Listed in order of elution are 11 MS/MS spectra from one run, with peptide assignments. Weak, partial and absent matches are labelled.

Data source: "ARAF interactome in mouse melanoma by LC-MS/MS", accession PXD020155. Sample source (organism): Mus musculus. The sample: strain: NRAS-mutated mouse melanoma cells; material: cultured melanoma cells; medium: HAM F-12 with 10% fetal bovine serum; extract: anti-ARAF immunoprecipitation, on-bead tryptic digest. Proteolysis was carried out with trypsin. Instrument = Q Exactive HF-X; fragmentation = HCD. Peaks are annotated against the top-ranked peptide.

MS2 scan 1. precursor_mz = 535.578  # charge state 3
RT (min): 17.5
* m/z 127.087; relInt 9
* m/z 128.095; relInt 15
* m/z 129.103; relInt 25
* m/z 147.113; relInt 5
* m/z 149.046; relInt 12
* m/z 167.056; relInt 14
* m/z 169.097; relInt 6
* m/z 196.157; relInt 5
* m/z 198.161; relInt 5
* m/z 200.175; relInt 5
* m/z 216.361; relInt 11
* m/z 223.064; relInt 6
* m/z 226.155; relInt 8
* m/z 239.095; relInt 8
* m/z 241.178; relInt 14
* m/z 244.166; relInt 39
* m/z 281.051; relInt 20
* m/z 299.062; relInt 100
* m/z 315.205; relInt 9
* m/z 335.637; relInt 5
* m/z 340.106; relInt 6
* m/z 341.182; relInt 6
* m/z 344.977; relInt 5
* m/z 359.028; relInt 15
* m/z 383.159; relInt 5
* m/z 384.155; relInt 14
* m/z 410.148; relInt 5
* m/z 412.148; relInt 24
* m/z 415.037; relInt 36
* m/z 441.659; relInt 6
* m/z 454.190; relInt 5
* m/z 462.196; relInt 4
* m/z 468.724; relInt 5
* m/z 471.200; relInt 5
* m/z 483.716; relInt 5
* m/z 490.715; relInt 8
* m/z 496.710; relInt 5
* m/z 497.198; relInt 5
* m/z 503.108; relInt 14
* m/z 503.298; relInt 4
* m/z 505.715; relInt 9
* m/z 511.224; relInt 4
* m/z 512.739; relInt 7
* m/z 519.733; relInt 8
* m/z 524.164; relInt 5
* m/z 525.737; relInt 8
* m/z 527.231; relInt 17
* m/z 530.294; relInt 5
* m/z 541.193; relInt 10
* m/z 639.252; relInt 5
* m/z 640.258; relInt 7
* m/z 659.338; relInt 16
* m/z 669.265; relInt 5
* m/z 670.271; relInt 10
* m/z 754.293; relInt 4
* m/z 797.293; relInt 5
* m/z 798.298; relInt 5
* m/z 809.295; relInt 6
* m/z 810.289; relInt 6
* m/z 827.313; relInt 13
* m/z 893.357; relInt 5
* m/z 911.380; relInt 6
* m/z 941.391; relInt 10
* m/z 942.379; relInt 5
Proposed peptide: no confident match

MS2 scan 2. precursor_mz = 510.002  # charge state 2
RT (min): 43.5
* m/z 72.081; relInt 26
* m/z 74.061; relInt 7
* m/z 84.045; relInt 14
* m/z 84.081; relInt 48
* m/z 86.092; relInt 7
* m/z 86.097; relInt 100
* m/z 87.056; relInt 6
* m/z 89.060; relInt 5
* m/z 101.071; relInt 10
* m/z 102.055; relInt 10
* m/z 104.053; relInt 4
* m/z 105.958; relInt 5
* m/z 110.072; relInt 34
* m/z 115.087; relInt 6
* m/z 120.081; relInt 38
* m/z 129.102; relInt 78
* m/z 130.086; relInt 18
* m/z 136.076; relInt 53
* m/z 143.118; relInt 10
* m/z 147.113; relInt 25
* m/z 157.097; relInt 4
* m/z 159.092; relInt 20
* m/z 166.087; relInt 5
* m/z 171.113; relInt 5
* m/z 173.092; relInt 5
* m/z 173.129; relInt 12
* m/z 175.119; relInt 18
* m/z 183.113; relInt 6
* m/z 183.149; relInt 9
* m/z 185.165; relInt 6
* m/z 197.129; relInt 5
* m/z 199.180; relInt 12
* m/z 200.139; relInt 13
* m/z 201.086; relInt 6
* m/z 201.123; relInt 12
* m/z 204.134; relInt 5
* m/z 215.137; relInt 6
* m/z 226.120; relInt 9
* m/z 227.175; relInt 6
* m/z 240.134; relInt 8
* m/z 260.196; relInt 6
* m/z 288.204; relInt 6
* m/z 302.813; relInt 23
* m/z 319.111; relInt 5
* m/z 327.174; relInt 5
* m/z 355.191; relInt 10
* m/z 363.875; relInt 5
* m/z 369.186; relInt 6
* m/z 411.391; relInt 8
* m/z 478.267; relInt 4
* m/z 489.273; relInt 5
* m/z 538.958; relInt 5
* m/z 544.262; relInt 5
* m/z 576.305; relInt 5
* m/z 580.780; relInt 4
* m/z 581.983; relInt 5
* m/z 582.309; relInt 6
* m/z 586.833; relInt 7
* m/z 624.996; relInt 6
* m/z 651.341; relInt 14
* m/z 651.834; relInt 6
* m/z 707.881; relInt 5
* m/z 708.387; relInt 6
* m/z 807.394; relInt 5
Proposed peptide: none found

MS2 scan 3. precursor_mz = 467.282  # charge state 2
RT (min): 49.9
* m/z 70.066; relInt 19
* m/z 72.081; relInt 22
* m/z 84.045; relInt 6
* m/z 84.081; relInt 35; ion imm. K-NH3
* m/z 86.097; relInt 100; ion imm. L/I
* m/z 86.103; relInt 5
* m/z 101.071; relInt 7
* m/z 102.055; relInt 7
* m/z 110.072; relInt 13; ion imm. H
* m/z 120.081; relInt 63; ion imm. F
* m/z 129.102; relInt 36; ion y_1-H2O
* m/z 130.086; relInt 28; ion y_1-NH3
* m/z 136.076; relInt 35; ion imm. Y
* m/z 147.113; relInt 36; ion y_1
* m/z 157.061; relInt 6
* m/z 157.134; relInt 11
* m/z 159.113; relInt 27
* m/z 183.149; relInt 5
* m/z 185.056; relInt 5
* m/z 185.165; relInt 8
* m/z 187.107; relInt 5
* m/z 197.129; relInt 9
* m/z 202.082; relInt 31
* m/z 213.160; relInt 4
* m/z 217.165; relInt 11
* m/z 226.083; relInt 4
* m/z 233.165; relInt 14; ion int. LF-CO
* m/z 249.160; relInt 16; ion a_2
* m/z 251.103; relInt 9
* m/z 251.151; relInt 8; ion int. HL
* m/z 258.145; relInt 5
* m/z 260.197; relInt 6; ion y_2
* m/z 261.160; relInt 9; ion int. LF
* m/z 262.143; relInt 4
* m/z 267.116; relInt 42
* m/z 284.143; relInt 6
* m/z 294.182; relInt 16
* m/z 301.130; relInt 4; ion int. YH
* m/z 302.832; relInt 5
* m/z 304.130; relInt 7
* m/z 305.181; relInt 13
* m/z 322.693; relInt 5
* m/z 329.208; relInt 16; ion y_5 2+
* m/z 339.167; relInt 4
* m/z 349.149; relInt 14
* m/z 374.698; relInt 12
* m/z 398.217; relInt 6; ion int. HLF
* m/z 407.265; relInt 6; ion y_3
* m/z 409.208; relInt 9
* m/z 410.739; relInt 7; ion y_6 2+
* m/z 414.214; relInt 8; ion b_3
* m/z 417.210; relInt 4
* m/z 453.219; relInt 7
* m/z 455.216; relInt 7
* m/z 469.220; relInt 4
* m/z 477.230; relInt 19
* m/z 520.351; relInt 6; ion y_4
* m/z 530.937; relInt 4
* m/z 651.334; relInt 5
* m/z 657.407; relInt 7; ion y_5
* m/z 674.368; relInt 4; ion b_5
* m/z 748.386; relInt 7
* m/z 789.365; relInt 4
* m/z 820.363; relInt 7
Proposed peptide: LYHLFLK (confidence 0.95)
Modified residues: none
Bond coverage: 6 of 6
Organism: Mus musculus

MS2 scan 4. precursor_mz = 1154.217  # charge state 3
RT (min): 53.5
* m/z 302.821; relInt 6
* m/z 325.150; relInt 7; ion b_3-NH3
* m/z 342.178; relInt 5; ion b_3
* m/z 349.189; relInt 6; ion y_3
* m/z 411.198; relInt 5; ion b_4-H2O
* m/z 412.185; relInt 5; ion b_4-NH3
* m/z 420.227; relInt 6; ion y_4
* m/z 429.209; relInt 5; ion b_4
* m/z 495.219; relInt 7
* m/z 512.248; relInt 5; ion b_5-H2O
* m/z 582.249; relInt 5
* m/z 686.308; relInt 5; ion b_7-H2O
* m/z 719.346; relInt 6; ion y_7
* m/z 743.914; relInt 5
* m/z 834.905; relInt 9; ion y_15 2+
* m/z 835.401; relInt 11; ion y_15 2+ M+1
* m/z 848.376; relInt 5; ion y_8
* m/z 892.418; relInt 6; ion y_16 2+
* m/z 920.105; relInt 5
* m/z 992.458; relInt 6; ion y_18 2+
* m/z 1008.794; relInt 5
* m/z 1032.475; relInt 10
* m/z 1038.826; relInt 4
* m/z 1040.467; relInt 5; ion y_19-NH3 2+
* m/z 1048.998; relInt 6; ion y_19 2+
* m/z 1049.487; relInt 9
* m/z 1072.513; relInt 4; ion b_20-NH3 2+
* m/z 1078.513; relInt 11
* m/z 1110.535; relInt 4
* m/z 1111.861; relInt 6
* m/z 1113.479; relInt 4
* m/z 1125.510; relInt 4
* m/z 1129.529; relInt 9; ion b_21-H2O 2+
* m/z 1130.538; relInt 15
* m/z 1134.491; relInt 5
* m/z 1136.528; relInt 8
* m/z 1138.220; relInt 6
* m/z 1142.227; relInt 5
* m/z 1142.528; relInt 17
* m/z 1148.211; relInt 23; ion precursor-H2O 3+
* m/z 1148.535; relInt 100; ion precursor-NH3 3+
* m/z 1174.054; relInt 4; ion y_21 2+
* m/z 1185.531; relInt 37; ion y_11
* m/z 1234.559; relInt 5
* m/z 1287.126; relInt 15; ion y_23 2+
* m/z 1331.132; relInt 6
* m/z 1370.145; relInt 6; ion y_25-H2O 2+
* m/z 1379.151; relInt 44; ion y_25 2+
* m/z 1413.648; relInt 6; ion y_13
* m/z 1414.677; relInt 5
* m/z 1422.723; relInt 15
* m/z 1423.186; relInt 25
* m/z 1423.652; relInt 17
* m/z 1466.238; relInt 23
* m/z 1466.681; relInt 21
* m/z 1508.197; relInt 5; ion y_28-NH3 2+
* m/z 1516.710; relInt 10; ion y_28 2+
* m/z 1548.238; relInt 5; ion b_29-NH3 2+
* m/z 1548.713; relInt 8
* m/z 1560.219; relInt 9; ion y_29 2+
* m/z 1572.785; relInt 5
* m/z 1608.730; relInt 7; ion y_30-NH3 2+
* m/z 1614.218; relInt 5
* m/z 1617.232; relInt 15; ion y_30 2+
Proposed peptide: QVNSTSSPSPEHLLAEDRVLDHAEENNAAMAK (confidence 0.90)
Modified residues: none
Bond coverage: 16 of 31
Organism: Mus musculus

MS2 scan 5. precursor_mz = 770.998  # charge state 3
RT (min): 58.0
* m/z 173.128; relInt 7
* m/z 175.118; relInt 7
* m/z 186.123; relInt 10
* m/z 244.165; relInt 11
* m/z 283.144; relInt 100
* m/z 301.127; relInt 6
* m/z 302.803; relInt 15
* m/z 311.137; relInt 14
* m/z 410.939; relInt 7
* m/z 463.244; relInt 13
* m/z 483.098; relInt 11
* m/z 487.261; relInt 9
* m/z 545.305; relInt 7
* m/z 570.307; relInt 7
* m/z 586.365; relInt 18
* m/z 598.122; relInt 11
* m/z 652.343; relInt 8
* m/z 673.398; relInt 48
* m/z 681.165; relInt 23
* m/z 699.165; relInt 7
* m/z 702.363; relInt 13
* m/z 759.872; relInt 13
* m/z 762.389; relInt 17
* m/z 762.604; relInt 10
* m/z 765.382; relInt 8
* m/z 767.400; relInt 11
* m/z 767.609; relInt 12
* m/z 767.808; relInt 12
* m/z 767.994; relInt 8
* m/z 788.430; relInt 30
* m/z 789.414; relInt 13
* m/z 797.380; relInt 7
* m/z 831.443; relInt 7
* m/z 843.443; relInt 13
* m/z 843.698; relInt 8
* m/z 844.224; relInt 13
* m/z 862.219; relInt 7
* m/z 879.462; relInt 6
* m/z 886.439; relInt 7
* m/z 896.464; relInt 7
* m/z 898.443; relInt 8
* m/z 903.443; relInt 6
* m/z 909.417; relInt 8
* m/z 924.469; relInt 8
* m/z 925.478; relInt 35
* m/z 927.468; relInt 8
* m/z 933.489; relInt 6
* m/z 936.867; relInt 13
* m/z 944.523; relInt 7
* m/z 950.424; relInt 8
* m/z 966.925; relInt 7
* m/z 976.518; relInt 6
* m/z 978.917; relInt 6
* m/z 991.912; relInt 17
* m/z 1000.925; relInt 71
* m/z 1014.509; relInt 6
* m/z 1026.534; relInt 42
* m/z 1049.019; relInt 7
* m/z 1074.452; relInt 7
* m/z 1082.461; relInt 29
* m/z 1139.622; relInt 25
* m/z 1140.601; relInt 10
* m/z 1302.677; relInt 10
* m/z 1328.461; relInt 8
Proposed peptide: not identified

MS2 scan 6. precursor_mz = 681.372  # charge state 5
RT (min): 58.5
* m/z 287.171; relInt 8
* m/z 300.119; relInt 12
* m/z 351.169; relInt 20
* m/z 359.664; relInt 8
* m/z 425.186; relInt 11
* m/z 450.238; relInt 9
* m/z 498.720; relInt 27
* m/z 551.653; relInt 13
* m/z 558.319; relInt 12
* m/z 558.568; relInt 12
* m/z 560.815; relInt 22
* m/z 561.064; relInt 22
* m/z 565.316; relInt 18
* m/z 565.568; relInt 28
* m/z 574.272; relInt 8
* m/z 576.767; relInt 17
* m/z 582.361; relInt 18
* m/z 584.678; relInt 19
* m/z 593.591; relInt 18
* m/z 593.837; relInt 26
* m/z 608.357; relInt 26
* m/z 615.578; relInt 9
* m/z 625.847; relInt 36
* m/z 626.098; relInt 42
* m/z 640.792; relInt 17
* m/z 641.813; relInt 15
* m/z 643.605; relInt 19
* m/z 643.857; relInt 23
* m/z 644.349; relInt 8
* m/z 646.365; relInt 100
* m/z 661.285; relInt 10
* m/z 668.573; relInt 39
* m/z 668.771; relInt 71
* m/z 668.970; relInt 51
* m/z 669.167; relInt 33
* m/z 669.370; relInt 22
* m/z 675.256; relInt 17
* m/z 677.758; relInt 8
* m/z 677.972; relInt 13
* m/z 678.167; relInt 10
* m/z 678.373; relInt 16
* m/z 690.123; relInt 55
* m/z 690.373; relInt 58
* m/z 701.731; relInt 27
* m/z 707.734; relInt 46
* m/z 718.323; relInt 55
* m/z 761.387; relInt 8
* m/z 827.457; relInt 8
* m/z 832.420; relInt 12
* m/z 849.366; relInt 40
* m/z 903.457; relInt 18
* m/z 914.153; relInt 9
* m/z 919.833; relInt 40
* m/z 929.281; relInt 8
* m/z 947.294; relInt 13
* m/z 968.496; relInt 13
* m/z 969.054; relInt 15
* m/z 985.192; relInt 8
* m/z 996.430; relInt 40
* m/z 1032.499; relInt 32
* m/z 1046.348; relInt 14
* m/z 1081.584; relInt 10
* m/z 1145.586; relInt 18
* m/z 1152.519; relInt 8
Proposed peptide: unknown

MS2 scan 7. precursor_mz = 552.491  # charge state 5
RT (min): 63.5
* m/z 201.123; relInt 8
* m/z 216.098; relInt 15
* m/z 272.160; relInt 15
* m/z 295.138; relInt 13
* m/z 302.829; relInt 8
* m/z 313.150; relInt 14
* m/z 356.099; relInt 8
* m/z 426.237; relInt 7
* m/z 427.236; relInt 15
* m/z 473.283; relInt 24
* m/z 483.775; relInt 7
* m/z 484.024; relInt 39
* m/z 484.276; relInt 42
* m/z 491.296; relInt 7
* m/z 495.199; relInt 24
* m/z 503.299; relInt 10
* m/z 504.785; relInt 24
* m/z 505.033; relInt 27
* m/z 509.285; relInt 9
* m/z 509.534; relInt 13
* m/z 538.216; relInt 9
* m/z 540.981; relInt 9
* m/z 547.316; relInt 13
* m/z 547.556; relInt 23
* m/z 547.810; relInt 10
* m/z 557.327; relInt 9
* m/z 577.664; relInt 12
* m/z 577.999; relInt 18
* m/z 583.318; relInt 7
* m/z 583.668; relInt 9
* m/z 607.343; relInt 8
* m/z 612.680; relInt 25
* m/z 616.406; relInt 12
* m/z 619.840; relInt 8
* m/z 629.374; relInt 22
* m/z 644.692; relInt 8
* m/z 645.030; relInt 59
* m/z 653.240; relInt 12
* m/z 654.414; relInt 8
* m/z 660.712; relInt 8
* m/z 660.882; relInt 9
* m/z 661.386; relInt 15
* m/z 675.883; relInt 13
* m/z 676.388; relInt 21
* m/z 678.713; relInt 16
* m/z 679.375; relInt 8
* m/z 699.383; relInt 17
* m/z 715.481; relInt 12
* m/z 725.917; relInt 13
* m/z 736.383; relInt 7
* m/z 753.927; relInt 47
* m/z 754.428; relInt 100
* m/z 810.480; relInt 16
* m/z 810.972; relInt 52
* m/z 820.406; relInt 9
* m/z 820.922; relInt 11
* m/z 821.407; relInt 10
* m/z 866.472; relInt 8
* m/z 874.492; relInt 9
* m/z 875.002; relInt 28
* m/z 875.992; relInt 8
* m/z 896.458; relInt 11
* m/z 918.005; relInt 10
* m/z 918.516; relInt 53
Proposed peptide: unidentified

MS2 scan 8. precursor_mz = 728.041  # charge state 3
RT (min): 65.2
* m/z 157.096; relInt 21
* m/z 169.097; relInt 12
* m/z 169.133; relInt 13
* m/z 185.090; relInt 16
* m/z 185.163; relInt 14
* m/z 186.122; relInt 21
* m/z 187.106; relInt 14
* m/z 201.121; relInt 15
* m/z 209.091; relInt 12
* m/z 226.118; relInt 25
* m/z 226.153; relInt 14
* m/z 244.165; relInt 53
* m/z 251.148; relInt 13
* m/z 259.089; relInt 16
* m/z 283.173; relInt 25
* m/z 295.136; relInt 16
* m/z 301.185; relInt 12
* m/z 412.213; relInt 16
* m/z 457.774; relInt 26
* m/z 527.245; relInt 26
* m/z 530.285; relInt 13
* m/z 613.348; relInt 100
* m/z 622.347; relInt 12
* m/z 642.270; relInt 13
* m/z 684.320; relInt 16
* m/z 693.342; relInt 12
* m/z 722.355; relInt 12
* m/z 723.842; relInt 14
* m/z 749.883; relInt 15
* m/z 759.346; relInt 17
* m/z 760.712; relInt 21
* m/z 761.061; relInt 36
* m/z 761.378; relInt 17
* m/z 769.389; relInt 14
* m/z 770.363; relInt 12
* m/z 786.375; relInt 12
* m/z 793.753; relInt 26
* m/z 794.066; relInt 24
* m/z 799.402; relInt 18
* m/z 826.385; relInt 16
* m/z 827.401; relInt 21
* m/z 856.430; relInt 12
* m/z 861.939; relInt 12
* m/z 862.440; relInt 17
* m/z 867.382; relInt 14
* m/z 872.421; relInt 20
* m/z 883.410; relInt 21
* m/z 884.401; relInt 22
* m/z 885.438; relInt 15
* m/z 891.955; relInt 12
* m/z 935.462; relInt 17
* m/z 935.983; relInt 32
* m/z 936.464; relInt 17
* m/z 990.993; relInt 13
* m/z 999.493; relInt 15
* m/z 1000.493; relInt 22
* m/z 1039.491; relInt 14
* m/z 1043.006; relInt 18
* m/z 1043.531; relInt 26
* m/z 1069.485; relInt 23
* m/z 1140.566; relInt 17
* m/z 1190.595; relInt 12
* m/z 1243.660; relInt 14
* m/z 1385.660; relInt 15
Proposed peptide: none found

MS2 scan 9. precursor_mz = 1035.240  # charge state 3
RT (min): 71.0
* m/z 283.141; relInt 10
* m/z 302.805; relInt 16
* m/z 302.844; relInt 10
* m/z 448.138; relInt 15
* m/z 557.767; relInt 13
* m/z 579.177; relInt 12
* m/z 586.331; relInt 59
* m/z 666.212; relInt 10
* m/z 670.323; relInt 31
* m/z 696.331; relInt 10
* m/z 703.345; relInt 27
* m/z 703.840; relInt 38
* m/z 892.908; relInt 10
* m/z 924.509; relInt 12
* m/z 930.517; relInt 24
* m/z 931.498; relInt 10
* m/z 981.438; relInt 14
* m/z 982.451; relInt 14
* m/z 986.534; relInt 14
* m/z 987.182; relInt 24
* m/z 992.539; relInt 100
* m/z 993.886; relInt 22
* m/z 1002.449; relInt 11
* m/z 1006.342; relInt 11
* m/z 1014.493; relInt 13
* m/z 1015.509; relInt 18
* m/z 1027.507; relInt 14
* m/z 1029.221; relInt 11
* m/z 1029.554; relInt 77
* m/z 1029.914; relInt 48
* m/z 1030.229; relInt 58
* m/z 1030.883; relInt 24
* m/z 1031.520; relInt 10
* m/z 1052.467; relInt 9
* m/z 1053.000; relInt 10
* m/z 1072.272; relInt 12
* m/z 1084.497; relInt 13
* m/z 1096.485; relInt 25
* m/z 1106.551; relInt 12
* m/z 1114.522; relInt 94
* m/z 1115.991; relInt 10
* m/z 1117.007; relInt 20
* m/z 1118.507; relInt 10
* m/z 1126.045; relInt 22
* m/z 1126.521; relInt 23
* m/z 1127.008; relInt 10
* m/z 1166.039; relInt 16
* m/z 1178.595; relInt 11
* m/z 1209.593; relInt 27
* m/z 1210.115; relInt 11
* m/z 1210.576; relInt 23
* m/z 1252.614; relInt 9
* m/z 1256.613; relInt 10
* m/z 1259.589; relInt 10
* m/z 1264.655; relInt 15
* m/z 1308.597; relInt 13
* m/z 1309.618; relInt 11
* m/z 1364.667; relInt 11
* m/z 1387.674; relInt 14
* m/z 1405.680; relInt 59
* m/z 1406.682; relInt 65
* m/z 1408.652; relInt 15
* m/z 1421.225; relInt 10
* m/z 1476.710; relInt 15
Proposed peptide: no confident match

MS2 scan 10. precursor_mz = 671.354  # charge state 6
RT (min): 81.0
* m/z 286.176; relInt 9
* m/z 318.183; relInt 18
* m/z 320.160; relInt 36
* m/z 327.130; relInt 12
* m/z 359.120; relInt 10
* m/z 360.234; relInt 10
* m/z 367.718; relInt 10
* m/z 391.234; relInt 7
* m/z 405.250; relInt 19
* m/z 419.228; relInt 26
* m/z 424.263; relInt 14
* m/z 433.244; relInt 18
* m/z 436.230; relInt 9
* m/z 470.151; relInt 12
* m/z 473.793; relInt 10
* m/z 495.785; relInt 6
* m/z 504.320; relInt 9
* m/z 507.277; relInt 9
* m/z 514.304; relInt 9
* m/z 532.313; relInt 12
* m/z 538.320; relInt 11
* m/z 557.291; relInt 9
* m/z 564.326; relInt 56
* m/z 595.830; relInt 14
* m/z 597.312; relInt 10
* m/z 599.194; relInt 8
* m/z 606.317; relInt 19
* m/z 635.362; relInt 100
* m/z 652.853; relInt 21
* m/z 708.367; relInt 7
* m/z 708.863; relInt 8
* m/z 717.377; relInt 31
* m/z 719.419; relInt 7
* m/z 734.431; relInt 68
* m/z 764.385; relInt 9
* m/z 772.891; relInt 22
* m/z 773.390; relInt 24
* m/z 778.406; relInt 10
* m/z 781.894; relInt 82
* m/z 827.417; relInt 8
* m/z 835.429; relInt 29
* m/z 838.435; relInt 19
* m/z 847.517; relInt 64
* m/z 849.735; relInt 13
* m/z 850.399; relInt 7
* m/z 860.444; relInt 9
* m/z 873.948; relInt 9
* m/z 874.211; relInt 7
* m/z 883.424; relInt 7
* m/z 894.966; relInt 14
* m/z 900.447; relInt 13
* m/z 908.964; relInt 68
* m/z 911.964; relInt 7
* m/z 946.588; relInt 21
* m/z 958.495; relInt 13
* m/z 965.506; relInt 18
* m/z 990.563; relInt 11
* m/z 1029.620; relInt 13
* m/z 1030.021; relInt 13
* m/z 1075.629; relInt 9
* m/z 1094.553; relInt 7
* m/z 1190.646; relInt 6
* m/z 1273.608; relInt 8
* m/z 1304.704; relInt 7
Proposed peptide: not identified

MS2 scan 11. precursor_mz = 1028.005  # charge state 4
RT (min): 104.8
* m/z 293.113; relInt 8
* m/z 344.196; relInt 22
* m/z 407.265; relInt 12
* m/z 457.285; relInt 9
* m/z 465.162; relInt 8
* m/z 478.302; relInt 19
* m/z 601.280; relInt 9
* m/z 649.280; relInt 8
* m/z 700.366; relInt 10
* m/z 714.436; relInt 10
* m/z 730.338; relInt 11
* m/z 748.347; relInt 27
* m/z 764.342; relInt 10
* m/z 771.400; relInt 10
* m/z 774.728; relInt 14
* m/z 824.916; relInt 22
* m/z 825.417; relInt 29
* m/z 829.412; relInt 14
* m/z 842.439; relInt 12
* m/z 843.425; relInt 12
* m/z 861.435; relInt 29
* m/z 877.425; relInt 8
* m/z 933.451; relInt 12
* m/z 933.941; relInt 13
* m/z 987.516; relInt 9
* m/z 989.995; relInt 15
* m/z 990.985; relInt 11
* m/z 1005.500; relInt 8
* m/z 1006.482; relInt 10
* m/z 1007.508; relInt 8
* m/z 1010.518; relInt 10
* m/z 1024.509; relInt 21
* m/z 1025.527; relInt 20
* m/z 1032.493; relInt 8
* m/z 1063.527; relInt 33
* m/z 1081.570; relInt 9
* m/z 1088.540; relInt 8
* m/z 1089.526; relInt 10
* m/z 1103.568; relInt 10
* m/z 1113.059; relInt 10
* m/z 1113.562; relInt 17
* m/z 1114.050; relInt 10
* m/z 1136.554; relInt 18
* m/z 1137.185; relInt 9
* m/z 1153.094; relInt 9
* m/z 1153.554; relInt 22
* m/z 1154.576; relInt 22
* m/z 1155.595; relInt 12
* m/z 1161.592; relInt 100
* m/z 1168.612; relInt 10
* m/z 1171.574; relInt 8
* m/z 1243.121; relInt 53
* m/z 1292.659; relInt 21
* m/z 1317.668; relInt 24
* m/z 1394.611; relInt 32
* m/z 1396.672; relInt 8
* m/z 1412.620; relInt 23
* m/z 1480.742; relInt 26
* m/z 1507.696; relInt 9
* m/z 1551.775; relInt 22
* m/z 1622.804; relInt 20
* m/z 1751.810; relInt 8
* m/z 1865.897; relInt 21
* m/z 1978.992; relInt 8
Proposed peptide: none found